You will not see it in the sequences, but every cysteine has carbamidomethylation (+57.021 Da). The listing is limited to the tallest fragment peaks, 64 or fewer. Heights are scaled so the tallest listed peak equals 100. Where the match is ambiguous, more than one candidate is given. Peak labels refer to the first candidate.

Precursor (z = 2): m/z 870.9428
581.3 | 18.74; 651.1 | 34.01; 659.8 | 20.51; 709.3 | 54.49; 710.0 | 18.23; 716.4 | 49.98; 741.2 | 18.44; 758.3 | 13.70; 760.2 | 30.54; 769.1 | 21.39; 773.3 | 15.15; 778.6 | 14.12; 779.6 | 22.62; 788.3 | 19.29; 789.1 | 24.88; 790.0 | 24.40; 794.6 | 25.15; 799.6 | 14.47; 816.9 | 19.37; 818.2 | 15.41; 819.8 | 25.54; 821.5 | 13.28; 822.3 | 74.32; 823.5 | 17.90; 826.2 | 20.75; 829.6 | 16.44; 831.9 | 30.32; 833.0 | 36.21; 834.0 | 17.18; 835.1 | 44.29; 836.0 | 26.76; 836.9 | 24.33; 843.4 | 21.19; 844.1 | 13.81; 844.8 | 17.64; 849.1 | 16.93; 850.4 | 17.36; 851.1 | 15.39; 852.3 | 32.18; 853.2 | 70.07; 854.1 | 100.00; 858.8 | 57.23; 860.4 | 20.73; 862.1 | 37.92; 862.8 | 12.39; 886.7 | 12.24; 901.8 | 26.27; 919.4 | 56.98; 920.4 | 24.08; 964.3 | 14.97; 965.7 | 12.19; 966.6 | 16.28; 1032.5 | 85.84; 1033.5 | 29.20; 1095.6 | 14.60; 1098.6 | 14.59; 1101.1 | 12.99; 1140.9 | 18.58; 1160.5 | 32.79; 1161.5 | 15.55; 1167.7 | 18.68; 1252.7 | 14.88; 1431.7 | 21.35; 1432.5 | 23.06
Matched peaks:
581.3: y6
709.3: y8
822.3: y9
823.5: y9 iso1
862.1: precursor-H2O(2+)
919.4: b9
920.4: b9 iso1
1032.5: b10
1033.5: b10 iso1
1160.5: b12
1161.5: b12 iso1
1431.7: b15
1432.5: b15 iso1
Proposed peptide: LGAGEYQTVIGASAISGF (tentative)

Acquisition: Digested with trypsin. The fragmentation method was CID. Fragment tolerance: 0.5 m/z.